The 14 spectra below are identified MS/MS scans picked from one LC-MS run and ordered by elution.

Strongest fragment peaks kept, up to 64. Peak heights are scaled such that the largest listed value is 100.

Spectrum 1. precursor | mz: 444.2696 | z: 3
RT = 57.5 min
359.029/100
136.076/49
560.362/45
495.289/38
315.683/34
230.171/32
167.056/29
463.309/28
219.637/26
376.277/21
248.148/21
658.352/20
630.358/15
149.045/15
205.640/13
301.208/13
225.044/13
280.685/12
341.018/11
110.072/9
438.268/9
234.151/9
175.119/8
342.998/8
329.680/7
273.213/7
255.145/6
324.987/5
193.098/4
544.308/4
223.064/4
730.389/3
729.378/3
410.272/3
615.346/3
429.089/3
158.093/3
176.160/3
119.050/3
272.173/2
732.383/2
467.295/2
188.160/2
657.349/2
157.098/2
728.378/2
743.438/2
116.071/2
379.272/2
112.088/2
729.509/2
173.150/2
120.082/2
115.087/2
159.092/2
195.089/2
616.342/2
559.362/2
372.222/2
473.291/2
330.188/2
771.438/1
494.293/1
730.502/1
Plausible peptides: {"[TMT6plex]-AHGYIPSK[TMT6plex]": "firm"}
Assignments: {"immonium H": 110.072, "immonium Y": 136.076, "internal HG": 195.089, "b2++": 219.637, "intact tag": 230.171, "b3++": 248.148, "y3-NH3++": 272.173, "a1+": 273.213, "y3++": 280.685, "b1+": 301.208, "b4++": 329.680, "y1+": 376.277, "a2+": 410.272, "b2+": 438.268, "y2+": 463.309, "a3+": 467.295, "b3+": 495.289, "y3+": 560.362, "a4+": 630.358, "b4+": 658.352, "a5+": 743.438, "b5+": 771.438}

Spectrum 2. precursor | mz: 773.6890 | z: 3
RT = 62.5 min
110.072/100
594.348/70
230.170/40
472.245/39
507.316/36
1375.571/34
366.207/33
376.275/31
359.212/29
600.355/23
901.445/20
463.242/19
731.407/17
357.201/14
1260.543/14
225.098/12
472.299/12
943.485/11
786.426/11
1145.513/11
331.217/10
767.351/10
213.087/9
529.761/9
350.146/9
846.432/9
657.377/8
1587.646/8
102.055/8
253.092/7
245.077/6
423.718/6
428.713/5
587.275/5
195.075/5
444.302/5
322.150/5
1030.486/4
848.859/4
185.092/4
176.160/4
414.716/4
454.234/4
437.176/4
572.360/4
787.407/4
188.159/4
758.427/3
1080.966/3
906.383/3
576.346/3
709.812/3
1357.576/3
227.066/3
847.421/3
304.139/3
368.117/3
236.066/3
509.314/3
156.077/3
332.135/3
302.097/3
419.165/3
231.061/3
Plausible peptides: {"[TMT6plex]-ELQGEDEDDDPDHSMK[TMT6plex] via the M+1 peak": "firm"}
Assignments: {"immonium E": 102.055, "immonium H": 110.072, "internal DP-CO": 185.092, "internal DP": 213.087, "internal HS": 225.098, "internal ED-H2O": 227.066, "intact tag": 230.170, "internal DD": 231.061, "internal ED": 245.077, "internal DH": 253.092, "internal GED": 302.097, "a1+": 331.217, "internal PDH": 350.146, "y4-H2O++": 357.201, "b1+": 359.212, "y4++": 366.207, "y1+": 376.275, "y5-H2O++": 414.716, "y5++": 423.718, "internal PDHS": 437.176, "a2+": 444.302, "y6-H2O++": 463.242, "y6++": 472.245, "b2+": 472.299, "y2+": 507.316, "y7++": 529.761, "a3+": 572.360, "y8++": 587.275, "y3+": 594.348, "b3+": 600.355, "b4+": 657.377, "y4+": 731.407, "a5+": 758.427, "precursor-H2O+++": 767.351, "b5+": 786.426, "y5+": 846.432, "b6+": 901.445, "y6+": 943.485, "b7+": 1030.486, "b8+": 1145.513, "b9+": 1260.543, "b10+": 1375.571, "b12+": 1587.646}

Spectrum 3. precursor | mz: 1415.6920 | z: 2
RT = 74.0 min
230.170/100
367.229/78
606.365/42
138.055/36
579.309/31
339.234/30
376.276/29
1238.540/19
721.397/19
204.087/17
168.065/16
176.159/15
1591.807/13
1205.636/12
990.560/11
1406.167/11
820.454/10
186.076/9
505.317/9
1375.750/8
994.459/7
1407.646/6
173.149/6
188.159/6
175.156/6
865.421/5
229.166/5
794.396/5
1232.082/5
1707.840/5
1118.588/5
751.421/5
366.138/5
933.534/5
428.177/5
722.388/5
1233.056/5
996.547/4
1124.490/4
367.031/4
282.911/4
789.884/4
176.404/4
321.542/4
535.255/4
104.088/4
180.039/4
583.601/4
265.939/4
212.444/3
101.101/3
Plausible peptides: {"[TMT6plex]-HPDSQAEEDSEGLSQGLVDTEK[TMT6plex] via the M+1 peak": "firm"}
Assignments: {"intact tag": 230.170, "a1+": 339.234, "b1+": 367.229, "y1+": 376.276, "internal PDSQ": 428.177, "y2+": 505.317, "b3+": 579.309, "y3+": 606.365, "y4+": 721.397, "b5+": 794.396, "y5+": 820.454, "b6+": 865.421, "y6+": 933.534, "y7+": 990.560, "b7+": 994.459, "y9+": 1205.636, "y21++": 1232.082, "b9+": 1238.540, "y11+": 1375.750, "precursor-H2O++": 1406.167, "y13+": 1591.807}

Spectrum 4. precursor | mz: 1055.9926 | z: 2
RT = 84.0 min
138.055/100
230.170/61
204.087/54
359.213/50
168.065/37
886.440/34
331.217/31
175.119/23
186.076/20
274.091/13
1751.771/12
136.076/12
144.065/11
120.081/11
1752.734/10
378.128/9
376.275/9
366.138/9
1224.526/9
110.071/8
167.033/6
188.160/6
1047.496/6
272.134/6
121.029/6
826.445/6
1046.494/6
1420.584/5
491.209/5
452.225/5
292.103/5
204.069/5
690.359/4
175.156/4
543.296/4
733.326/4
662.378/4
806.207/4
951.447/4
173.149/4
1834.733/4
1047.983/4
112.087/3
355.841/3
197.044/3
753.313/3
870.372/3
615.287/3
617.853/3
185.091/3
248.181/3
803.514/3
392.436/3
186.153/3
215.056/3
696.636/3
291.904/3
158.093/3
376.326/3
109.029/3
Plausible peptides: {"[TMT6plex]-EPSFTC[Carbamidomethyl]ASDGLTYYNR via the M+1 peak": "firm"}
Assignments: {"immonium R-NH3": 112.087, "immonium F": 120.081, "immonium Y": 136.076, "y1-NH3+": 158.093, "y1+": 175.119, "intact tag": 230.170, "y2-NH3+": 272.134, "a1+": 331.217, "b1+": 359.213, "y3+": 452.225, "b3+": 543.296, "y4+": 615.287, "b4+": 690.359, "y7+": 886.440, "b6+": 951.447, "precursor-H2O++": 1046.494, "b9+": 1224.526, "y15+": 1751.771}

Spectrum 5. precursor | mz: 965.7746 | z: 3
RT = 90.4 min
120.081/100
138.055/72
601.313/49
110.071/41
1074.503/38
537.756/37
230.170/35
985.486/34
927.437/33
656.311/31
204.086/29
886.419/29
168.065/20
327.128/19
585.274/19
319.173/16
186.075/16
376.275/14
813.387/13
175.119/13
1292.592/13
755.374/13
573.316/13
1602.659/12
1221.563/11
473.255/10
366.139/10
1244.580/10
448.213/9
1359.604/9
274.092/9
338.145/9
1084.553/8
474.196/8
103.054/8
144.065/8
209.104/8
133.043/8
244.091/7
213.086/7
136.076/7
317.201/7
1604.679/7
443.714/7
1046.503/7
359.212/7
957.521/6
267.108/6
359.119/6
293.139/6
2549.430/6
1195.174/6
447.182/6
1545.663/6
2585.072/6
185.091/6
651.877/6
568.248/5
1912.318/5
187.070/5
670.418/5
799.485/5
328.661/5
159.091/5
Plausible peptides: {"[TMT6plex]-ENQPDNFFAGGEDC[Carbamidomethyl]VVMVAHESGR via the M+1 peak": "firm"}
Assignments: {"immonium H": 110.071, "immonium F": 120.081, "immonium C(cam)": 133.043, "y1+": 175.119, "internal PD-CO": 185.091, "internal GE": 187.070, "internal AH": 209.104, "internal PD": 213.086, "intact tag": 230.170, "internal GGE": 244.091, "internal HE": 267.108, "y5++": 293.139, "y3+": 319.173, "internal PDN": 327.128, "y6++": 328.661, "internal AHE": 338.145, "internal GGED": 359.119, "b1+": 359.212, "y8++": 443.714, "y4+": 448.213, "b2+": 473.255, "internal PDNF": 474.196, "y5-NH3+": 568.248, "a3+": 573.316, "y5+": 585.274, "b3+": 601.313, "y6+": 656.311, "y7+": 755.374, "b5+": 813.387, "y8+": 886.419, "b6+": 927.437, "y9+": 985.486, "a7+": 1046.503, "b7+": 1074.503, "y10+": 1084.553, "b8+": 1221.563, "y11+": 1244.580, "b9+": 1292.592, "y12+": 1359.604, "y14+": 1545.663}

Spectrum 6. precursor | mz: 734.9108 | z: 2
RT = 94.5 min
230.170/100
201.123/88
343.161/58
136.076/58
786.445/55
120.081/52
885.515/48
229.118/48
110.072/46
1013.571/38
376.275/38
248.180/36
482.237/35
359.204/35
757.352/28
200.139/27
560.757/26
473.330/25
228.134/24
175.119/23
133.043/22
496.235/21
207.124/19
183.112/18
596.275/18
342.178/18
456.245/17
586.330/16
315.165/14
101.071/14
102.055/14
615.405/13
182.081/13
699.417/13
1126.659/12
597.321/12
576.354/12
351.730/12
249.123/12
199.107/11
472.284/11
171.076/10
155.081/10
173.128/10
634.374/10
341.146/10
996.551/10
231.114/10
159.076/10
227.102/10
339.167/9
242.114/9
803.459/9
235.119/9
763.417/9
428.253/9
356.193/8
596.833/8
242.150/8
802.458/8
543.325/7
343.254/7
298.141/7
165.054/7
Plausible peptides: {"DLNLQVSINLPSR": "firm"}
Assignments: {"immonium Q": 101.071, "y1+": 175.119, "a2+": 201.123, "b2+": 229.118, "a3+": 315.165, "y3-NH3+": 342.178, "b3+": 343.161, "internal NLQ": 356.193, "y3+": 359.204, "a4+": 428.253, "b4+": 456.245, "y4+": 472.284, "y5+": 586.330, "y6+": 699.417, "y7+": 786.445, "y8+": 885.515, "y9-NH3+": 996.551, "y9+": 1013.571, "y10+": 1126.659}

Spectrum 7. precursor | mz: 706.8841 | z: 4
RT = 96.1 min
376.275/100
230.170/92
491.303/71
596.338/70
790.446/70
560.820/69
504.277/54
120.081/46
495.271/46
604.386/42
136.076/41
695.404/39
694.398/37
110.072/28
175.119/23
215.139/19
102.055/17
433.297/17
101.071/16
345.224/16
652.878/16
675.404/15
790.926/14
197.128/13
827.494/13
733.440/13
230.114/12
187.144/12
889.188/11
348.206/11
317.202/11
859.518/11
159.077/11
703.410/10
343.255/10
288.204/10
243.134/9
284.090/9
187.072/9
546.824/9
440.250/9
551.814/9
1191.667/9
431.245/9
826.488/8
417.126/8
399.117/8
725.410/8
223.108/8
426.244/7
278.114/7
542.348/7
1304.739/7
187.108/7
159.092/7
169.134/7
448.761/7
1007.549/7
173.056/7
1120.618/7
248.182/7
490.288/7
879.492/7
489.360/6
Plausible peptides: {"[TMT6plex]-IHTNPSQLALTLEGDDVGELDK[TMT6plex] via the M+1 peak": "firm"}
Assignments: {"immonium Q": 101.071, "immonium E": 102.055, "immonium H": 110.072, "internal EG-CO": 159.077, "internal GD": 173.056, "internal EG": 187.072, "internal LT-CO": 187.144, "internal LT-H2O": 197.128, "internal LT": 215.139, "intact tag": 230.170, "internal LE": 243.134, "b1+": 343.255, "b4++": 348.206, "y1+": 376.275, "internal EGDD": 417.126, "b6-H2O++": 431.245, "b6++": 440.250, "y2+": 491.303, "b7-H2O++": 495.271, "b7++": 504.277, "b8-H2O++": 551.814, "b8++": 560.820, "b9++": 596.338, "y3+": 604.386, "b10++": 652.878, "b11-H2O++": 694.398, "b4+": 695.404, "b11++": 703.410, "y5+": 790.446, "b6+": 879.492, "b7+": 1007.549, "b8+": 1120.618, "b9+": 1191.667, "b10+": 1304.739}

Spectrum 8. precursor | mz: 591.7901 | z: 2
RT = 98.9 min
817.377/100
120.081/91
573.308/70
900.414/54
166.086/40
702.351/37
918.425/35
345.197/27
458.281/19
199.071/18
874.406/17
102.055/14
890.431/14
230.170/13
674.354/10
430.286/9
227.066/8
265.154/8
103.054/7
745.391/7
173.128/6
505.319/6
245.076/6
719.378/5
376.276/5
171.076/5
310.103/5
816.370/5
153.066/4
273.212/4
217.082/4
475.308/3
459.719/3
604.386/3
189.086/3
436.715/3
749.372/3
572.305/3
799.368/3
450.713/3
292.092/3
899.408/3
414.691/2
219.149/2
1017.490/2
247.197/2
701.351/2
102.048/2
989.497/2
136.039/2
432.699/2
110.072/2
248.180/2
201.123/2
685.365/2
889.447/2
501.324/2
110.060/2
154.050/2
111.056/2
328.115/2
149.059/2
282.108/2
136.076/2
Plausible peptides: {"[TMT6plex]-DLDEDTVF": "firm"}
Assignments: {"immonium E": 102.055, "immonium F": 120.081, "y1+": 166.086, "internal TV-CO": 173.128, "internal DT-CO": 189.086, "internal DT-H2O": 199.071, "internal TV": 201.123, "internal DT": 217.082, "internal DE-H2O": 227.066, "intact tag": 230.170, "internal DE": 245.076, "y2+": 265.154, "b1+": 345.197, "a2+": 430.286, "b2+": 458.281, "b3+": 573.308, "a4+": 674.354, "b4+": 702.351, "b5-H2O+": 799.368, "b5+": 817.377, "a6+": 890.431, "b6-H2O+": 900.414, "b6+": 918.425, "a7+": 989.497, "b7+": 1017.490}

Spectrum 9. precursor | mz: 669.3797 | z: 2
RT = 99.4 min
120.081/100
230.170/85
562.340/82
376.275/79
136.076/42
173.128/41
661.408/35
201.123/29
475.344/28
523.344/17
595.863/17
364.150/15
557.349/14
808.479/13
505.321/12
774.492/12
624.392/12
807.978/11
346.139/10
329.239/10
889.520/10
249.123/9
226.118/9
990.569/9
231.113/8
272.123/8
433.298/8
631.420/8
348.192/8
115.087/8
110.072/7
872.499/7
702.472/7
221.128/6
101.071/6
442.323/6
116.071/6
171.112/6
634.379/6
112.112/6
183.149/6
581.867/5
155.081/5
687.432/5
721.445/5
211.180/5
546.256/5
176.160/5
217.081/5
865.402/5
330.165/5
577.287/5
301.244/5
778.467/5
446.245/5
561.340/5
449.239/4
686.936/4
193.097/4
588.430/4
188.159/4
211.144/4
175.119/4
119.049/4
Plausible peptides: {"SLFTDLVGEK[TMT6plex]": "firm"}
Assignments: {"immonium F": 120.081, "a2+": 173.128, "b2+": 201.123, "internal TD": 217.081, "internal FT-CO": 221.128, "intact tag": 230.170, "internal FT-H2O": 231.113, "internal FT": 249.123, "internal TDL": 330.165, "internal FTD-H2O": 346.139, "b3+": 348.192, "internal FTD": 364.150, "y1+": 376.275, "b4+": 449.239, "y2+": 505.321, "b5-H2O+": 546.256, "y3+": 562.340, "y4+": 661.408, "y5+": 774.492, "y6-NH3+": 872.499, "y6+": 889.520, "y7+": 990.569}

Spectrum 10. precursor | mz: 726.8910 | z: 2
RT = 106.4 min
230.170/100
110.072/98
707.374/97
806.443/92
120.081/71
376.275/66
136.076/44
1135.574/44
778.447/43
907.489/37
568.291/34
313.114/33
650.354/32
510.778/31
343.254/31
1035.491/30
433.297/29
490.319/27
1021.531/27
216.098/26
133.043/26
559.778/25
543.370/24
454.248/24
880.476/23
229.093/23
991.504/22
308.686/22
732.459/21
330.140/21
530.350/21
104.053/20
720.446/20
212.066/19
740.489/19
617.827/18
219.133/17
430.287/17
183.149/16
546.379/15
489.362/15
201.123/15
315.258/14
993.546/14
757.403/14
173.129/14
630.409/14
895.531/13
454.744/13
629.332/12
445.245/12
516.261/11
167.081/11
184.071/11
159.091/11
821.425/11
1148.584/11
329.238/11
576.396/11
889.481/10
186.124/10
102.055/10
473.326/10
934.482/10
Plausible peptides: {"[TMT6plex]-LFC[Carbamidomethyl]GVTNNVLS": "firm"}
Assignments: {"immonium F": 120.081, "immonium C(cam)": 133.043, "y2-H2O+": 201.123, "y2+": 219.133, "intact tag": 230.170, "a1+": 315.258, "internal TNN": 330.140, "b1+": 343.254, "b2+": 490.319, "b3+": 650.354, "b4+": 707.374, "a5+": 778.447, "b5+": 806.443, "b6-H2O+": 889.481, "b6+": 907.489, "b7+": 1021.531, "b8+": 1135.574}

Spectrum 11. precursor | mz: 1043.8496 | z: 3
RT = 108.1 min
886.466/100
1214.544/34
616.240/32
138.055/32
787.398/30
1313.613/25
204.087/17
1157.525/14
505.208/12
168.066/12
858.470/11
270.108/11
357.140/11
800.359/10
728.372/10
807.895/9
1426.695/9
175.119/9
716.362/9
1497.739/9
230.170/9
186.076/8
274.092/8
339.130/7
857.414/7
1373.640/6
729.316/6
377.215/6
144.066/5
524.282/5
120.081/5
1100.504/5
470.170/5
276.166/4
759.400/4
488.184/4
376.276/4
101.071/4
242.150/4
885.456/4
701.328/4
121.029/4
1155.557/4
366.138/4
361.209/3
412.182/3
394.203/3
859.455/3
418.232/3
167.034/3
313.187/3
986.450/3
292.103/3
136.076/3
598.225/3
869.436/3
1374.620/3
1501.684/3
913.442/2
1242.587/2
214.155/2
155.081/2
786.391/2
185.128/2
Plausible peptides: {"[TMT6plex]-MGPSNAVPGDSM[Oxidation]QLAIVGGNEEGFFTTR via the M+2 peak": "good"}
Assignments: {"immonium Q": 101.071, "immonium F": 120.081, "internal GP": 155.081, "y1+": 175.119, "internal LA": 185.128, "internal QL-CO": 214.155, "intact tag": 230.170, "internal QL": 242.150, "internal PGD": 270.108, "y2+": 276.166, "internal QLA": 313.187, "internal PGDS": 357.140, "b1+": 361.209, "y3+": 377.215, "b2+": 418.232, "y4+": 524.282, "b5+": 716.362, "y6+": 728.372, "a6+": 759.400, "b6+": 787.398, "y7+": 857.414, "a7+": 858.470, "b7-NH3+": 869.436, "b7+": 886.466, "y8+": 986.450, "y9+": 1100.504, "b10+": 1155.557, "y10+": 1157.525, "y11+": 1214.544, "b11+": 1242.587, "y12+": 1313.613, "y13+": 1426.695, "y14+": 1497.739}

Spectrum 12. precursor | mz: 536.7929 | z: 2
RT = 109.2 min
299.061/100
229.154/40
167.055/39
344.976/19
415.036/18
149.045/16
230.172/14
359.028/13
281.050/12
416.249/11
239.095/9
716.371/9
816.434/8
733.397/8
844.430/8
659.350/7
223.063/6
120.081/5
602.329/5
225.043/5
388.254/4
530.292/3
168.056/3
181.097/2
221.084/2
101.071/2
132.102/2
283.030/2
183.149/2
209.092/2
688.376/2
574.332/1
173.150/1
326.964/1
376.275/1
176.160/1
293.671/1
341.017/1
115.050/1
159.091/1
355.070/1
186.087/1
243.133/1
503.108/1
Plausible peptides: {"[TMT6plex]-WWGGQPL": "firm"}
Assignments: {"immonium Q": 101.071, "y1+": 132.102, "immonium W": 159.091, "y2+": 229.154, "intact tag": 230.172, "a1+": 388.254, "b1+": 416.249, "a2+": 574.332, "b2+": 602.329, "b3+": 659.350, "a4+": 688.376, "b4+": 716.371, "a5+": 816.434, "b5+": 844.430}

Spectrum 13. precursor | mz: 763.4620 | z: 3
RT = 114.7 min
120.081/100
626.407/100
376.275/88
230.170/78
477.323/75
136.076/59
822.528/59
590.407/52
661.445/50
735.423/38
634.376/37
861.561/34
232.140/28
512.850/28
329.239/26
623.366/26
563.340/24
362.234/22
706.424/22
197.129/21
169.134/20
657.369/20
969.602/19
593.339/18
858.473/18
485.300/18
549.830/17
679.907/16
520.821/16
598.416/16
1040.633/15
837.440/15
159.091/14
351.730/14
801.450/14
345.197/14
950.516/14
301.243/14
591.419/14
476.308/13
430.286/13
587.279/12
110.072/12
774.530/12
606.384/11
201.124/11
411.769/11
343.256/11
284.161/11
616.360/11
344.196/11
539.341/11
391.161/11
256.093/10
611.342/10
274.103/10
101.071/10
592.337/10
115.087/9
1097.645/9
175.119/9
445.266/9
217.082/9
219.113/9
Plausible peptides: {"[TMT6plex]-ISPVPVFAGDTISLAITK[TMT6plex] via the M+1 peak": "firm"}
Assignments: {"immonium F": 120.081, "internal PV-CO": 169.134, "internal PV": 197.129, "internal IS": 201.124, "internal DT": 217.082, "internal FA": 219.113, "intact tag": 230.170, "internal GDT-H2O": 256.093, "internal GDT": 274.103, "internal SPV": 284.161, "b1+": 343.256, "internal PVF": 344.196, "y1+": 376.275, "internal FAGD": 391.161, "b2+": 430.286, "y2+": 477.323, "internal PVFAGD": 587.279, "y3+": 590.407, "a4+": 598.416, "b4+": 626.407, "y4+": 661.445, "y5+": 774.530, "b6+": 822.528, "y6+": 861.561, "b7+": 969.602, "b8+": 1040.633}

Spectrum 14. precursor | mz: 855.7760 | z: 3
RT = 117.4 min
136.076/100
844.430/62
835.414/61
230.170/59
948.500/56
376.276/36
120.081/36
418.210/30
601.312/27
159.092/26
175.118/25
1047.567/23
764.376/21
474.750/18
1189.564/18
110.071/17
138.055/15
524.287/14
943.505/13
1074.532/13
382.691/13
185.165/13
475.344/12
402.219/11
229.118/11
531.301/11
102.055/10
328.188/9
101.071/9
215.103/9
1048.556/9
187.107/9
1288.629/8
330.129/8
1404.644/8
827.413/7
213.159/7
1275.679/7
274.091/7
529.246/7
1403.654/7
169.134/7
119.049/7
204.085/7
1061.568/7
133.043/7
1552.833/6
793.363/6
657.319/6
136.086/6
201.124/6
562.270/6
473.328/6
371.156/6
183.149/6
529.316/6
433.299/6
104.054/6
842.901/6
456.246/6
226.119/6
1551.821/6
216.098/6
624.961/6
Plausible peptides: {"[TMT6plex]-EGANYALVIDVDMVPSEGLWR via the M+2 peak": "firm"}
Assignments: {"immonium E": 102.055, "immonium M": 104.054, "immonium Y": 136.076, "immonium W": 159.092, "y1+": 175.118, "internal LV-CO": 185.165, "internal DV-CO": 187.107, "internal ID-CO": 201.124, "internal LV": 213.159, "internal DV": 215.103, "internal ID": 229.118, "intact tag": 230.170, "internal VID": 328.188, "internal DVD": 330.129, "internal PSEG": 371.156, "y4+": 531.301, "b4+": 601.312, "b5+": 764.376, "y7-NH3+": 827.413, "b6+": 835.414, "y7+": 844.430, "y8+": 943.505, "b7+": 948.500, "b8+": 1047.567, "y9+": 1074.532, "y10+": 1189.564, "b10+": 1275.679, "y11+": 1288.629, "y12+": 1403.654}

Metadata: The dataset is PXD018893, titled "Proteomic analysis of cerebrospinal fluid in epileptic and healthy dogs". Sample: Canis lupus familiaris. Digestion of the proteins employed trypsin. Analysis was carried out on Q Exactive Plus.